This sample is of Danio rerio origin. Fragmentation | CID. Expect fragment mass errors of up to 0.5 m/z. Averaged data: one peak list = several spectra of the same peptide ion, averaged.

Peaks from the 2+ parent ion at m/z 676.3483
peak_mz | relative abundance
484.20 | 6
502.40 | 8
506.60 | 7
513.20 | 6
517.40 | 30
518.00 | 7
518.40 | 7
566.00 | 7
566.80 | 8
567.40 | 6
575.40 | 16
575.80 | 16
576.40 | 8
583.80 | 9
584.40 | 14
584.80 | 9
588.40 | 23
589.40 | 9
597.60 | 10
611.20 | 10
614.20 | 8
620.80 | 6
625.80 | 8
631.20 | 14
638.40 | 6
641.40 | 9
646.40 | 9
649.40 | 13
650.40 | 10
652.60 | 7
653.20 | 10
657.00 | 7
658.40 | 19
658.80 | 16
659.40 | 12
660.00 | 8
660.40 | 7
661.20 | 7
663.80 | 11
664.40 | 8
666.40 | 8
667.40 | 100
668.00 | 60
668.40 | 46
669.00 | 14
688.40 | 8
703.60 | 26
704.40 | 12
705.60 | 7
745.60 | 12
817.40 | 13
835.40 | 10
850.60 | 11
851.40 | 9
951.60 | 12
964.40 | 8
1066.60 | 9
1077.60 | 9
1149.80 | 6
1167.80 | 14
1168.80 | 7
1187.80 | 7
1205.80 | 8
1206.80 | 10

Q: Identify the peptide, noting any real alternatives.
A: ALTDTFWELQK (secure, 99%)

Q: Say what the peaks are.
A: 517.40 y4, 703.60 y5, 850.60 y6, 951.60 y7, 1066.60 y8, 1167.80 y9, 584.40 y9^2, 502.40 b5, 649.40 b6, 835.40 b7, 1077.60 b9, 1205.80 b10, 1149.80 y9-18, 817.40 b7-18, 1187.80 b10-18, 667.40 precursor-18^2, 704.40 y5 iso1, 1168.80 y9 iso1

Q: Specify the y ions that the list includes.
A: y4, y5, y6, y7, y8 and y9.

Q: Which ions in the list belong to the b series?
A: b5, b6, b7, b9 and b10.

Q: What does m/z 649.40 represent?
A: m/z 649.40 is assigned as b6, that is, the first 6 residues (ALTDTF), charge 1+.